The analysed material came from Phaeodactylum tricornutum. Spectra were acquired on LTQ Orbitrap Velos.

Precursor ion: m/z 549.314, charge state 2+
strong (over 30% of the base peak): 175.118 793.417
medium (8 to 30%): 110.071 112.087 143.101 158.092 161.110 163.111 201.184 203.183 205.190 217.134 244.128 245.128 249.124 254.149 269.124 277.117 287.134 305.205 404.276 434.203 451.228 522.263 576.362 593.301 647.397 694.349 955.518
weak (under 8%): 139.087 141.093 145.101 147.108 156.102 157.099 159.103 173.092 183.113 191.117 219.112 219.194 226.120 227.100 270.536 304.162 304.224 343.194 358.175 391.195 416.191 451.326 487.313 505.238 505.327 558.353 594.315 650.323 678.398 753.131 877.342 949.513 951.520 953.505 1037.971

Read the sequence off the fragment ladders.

The 2+ precursor ion, m/z 549.314, has neutral mass 1096.613 Da.

y series, C-terminal end first, starting from the mass of water plus a proton (19.018):
y1 175.118: +156.100 = R
y2 304.162: +129.044 = E
y3 451.228: +147.066 = F
y4 522.263: +71.035 = A
y5 593.301: +71.038 = A
y6 694.349: +101.048 = T
Whole peptide (MH+) minus the last y ion: 403.27 = V with the terminal +304.21

Beginning at a proton (1.007), read the b ions from the N-terminus:
b1 404.276: +403.269 = V with the terminal +304.21
b2 505.327: +101.051 = T
b3 576.362: +71.035 = A
b4 647.397: +71.035 = A
What remains between the final b ion and the whole peptide (MH+, less water)? 432.21 = an unread stretch

Assigned peptide (itraq8)-VTAAFER, theoretical mass 1096.618 Da.

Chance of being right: 0.99
Assignments: 112.087 (Imm-R-NH3), 158.092 (y1-NH3), 173.092 (internal TA), 175.118 (y1), 191.117 (internal AF-CO), 219.112 (internal AF), 226.120 (internal TAA-H2O), 244.128 (internal TAA), 249.124 (internal FE-CO), 277.117 (internal FE), 287.134 (y2-NH3), 304.162 (y2), 391.195 (internal TAAF), 404.276 (b1), 434.203 (y3-NH3), 451.228 (y3), 487.313 (b2-H2O), 505.238 (y4-NH3), 505.327 (b2), 522.263 (y4), 558.353 (b3-H2O), 576.362 (b3), 593.301 (y5), 594.315 (y5 iso1), 647.397 (b4), 694.349 (y6)